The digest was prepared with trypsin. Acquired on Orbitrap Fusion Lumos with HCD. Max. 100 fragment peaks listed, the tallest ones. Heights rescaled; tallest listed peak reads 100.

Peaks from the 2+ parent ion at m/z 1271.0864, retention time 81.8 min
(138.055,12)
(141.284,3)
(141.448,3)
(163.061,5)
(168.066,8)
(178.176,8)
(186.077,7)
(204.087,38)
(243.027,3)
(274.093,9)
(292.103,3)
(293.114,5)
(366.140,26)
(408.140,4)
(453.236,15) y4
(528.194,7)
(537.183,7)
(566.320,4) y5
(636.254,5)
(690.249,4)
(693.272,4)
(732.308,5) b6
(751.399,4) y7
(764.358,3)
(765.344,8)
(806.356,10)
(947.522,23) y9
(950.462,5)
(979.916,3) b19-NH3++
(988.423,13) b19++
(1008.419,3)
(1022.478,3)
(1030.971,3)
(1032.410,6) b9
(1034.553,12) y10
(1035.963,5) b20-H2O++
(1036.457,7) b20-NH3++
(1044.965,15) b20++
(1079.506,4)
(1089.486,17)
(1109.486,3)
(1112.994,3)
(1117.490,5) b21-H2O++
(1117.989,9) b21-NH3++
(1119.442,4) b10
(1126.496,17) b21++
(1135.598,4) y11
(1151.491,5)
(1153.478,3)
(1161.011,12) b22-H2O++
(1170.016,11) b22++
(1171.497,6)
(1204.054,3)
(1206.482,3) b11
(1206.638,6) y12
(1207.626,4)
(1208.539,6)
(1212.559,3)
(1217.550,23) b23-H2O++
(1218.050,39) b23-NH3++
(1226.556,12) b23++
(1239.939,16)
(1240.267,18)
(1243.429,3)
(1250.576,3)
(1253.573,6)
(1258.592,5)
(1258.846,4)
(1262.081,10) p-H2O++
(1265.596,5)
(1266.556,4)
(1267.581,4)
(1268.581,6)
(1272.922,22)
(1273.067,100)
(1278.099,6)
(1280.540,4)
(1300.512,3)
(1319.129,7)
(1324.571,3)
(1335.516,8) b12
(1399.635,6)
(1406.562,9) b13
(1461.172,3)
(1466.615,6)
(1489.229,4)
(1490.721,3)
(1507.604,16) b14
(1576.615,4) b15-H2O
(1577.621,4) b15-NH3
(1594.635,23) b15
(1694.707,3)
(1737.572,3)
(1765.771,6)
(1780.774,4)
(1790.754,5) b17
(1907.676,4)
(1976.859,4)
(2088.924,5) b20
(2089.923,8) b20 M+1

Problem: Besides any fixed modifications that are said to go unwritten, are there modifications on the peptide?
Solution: No reportable modification.

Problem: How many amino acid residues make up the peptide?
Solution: It has 24 residues.

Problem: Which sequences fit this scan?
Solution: DKEETEGNESSEATSPVNAIYSLA [firm]